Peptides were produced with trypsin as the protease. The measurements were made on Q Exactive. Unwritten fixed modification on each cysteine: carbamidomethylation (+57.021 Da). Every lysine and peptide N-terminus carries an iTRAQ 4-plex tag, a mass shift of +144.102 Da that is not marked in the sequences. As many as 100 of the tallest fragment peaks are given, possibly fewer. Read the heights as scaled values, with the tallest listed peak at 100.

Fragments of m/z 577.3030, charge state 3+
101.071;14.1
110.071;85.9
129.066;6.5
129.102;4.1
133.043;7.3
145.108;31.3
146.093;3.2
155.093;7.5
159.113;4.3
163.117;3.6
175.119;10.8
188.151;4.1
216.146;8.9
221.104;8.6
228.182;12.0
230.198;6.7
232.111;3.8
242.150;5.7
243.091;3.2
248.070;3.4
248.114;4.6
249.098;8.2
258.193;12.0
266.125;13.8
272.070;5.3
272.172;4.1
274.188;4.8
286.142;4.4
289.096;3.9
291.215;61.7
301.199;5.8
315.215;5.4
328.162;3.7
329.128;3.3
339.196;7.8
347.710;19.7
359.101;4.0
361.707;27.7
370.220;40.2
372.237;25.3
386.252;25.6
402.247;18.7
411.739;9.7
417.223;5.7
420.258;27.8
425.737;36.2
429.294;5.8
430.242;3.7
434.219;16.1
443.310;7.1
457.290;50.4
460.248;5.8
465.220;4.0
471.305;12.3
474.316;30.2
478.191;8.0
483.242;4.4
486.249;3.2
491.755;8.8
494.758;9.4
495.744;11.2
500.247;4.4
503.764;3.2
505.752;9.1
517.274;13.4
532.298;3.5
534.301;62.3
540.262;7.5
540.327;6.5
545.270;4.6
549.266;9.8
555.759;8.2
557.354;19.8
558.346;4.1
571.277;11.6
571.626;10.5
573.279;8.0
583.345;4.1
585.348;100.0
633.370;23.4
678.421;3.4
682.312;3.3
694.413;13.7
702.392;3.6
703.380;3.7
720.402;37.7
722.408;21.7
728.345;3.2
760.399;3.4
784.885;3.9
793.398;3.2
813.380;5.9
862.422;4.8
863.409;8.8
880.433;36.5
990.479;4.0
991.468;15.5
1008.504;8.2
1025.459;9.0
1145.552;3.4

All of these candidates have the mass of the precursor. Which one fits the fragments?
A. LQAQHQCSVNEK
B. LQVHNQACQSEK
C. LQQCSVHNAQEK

The answer is A. Match counts for b and y ions: 17 for A, 4 for B and 4 for C.

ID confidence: 99%
Peak labels: {"imm Q": 101.071, "imm H": 110.071, "imm C(cam)": 133.043, "intact tag": 145.108, "a1": 230.198, "internal CS": 248.070, "b1": 258.193, "internal QH": 266.125, "y1-NH3": 274.188, "internal QC": 289.096, "y1": 291.215, "internal QAQ": 328.162, "b5^2": 361.707, "b2": 386.252, "y2-H2O": 402.247, "b6-NH3^2": 417.223, "y2": 420.258, "b6^2": 425.737, "a3": 429.294, "b3": 457.290, "internal QAQH": 465.220, "y7-H2O^2": 495.744, "b7^2": 505.752, "y3-NH3": 517.274, "y3": 534.301, "b8-H2O^2": 540.262, "b8^2": 549.266, "a4": 557.354, "precursor-NH3^3": 571.626, "y8^2": 573.279, "b4": 585.348, "y4": 633.370, "a5": 694.413, "y5-H2O": 702.392, "y5-NH3": 703.380, "y5": 720.402, "b5": 722.408, "y11-NH3^2": 728.345, "y6-H2O": 862.422, "y6-NH3": 863.409, "y6": 880.433, "y7-H2O": 990.479, "y7-NH3": 991.468, "y8": 1145.552}